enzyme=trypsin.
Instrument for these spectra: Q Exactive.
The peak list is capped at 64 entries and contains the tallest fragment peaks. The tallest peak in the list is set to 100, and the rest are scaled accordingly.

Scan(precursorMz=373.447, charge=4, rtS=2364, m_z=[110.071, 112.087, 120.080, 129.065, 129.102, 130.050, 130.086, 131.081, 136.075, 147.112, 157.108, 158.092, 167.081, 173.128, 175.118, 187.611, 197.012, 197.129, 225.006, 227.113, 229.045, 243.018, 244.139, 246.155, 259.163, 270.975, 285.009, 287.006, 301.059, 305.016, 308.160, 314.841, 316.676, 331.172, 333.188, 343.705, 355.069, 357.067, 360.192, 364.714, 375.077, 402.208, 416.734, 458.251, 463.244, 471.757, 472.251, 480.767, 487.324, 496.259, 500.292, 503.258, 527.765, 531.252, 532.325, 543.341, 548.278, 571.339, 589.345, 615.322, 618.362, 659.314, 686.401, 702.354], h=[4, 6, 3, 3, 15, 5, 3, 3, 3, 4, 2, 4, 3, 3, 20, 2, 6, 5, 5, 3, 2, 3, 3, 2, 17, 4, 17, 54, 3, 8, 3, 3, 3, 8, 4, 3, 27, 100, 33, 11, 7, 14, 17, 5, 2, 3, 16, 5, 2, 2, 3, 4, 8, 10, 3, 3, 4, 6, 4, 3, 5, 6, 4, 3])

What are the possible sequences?
SRSAEQISDSVRR 99%

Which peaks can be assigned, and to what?
112.087: immonium R-NH3
157.108: y1-H2O+
158.092: y1-NH3+
175.118: y1+
227.113: b2-NH3+
244.139: b2+
259.163: y4++
308.160: y5-NH3++
316.676: y5++
331.172: b3+
360.192: y6++
402.208: b4+
416.734: y7++
471.757: y8-H2O++
472.251: y8-NH3++
480.767: y8++
500.292: y4-NH3+
503.258: a5+
531.252: b5+
615.322: y5-NH3+
659.314: b6+
702.354: y6-NH3+

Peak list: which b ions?
b2, b3, b4, b5 and b6.

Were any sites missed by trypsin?
The sequence shows 2: after R2 and R12.

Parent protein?
Protein SCO2 homolog, mitochondrial (SCO2, O43819, Homo sapiens), residues 244 to 256.

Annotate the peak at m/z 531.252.
The ion observed at m/z 531.252 is b5+. It represents the first 5 residues (SRSAE), charge 1+.